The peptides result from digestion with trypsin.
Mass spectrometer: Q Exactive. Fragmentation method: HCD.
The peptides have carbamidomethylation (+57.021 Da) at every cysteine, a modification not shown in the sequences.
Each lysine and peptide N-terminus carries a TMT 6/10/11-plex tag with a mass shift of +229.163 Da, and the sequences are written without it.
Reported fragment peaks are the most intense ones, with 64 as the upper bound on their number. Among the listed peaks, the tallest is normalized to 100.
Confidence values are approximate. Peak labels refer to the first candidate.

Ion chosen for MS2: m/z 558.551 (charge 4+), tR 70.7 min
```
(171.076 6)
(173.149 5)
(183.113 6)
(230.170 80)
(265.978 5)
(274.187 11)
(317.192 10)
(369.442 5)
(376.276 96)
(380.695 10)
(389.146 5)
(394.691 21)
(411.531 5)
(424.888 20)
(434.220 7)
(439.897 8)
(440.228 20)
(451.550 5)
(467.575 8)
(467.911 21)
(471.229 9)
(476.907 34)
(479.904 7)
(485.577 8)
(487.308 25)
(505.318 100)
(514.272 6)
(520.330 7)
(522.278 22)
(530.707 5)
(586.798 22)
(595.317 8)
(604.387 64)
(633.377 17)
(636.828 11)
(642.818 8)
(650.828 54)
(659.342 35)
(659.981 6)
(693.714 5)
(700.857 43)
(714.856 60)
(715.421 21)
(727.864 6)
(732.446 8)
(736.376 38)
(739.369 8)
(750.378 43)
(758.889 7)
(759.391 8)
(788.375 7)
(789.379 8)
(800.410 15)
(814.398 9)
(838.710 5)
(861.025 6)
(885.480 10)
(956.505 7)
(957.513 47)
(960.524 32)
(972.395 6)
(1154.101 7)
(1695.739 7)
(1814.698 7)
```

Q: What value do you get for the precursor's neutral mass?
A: Computed: 2230.175 Da. Method: (m/z − 1.00728) × 4.

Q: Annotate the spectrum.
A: 376.276 -> y1 +K, 505.318 -> y2 +E, 604.387 -> y3 +V, 732.446 -> y4 +Q, 522.278 -> b2 +YE, 788.375 -> b4 +EH, 394.691 -> b4^2, 586.798 -> b7^2 +VRE, 650.828 -> b8^2 +Q, 434.220 -> b8^3, 714.856 -> b9^2 +Q, 476.907 -> b9^3, 750.378 -> b10^2 +A, 814.398 -> b11^2 +Q, 487.308 -> y2-H2O, 715.421 -> y4-NH3, 230.170 -> tag ion

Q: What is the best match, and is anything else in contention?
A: YEEHVREQQAQVEK [98%]

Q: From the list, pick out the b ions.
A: b2, b4, b7, b8, b9, b10 and b11.

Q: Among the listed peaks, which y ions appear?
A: y1, y2, y3 and y4.